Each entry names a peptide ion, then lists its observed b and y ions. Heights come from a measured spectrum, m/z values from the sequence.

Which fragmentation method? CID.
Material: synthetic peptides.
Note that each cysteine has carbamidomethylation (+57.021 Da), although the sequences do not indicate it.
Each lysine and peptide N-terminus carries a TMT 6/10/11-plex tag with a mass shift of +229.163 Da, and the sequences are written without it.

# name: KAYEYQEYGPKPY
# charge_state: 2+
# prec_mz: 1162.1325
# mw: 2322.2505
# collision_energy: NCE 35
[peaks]
1023.069,"100" b_11++ | 790.466,"16" y_5 | 1370.736,"15" b_7 | 950.571,"14" b_4
953.529,"14" y_6 | 1533.799,"13" b_8 | 587.428,"10" b_1 | 1590.820,"9" b_9
733.445,"8" y_4 | 1241.693,"8" b_6 | 1373.694,"8" y_9 | 821.529,"6" b_3
1082.572,"6" y_7 | 1113.635,"6" b_5 | 658.465,"5" b_2 | 1736.837,"4" y_12
767.403,"2" b_8++ | 1071.596,"2" b_12++ | 1210.631,"2" y_8 | 1502.736,"2" y_10
1665.800,"2" y_11 | 685.871,"1" b_7++ | 795.914,"1" b_9++

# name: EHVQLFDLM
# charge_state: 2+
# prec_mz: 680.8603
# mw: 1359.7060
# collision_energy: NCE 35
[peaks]
549.793,"100" b_7++ | 606.335,"50" b_8++ | 418.745,"20" b_5++ | 492.279,"13" b_6++
362.203,"12" b_4++ | 836.483,"10" b_5 | 723.399,"9" b_4 | 595.340,"8" b_3
983.551,"6" b_6 | 496.272,"3" b_2 | 525.238,"3" y_4 | 1098.578,"3" b_7
263.142,"2" y_2 | 638.322,"2" y_5 | 766.380,"2" y_6 | 378.169,"1" y_3

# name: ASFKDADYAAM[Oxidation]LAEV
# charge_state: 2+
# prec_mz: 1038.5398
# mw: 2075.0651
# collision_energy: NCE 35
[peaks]
980.000,"100" b_14++ | 915.479,"85" b_13++ | 823.418,"65" b_11++ | 883.423,"47" y_8
879.960,"43" b_12++ | 749.901,"40" b_10++ | 1007.593,"36" b_5 | 1193.657,"28" b_7
597.332,"27" b_7++ | 714.382,"17" b_9++ | 1427.757,"9" b_9 | 1498.794,"9" b_10
678.864,"8" b_8++ | 1356.720,"7" b_8 | 892.566,"4" b_4 | 1078.630,"3" b_6
1645.830,"2" b_11 | 578.285,"1" y_5 | 888.440,"1" y_14++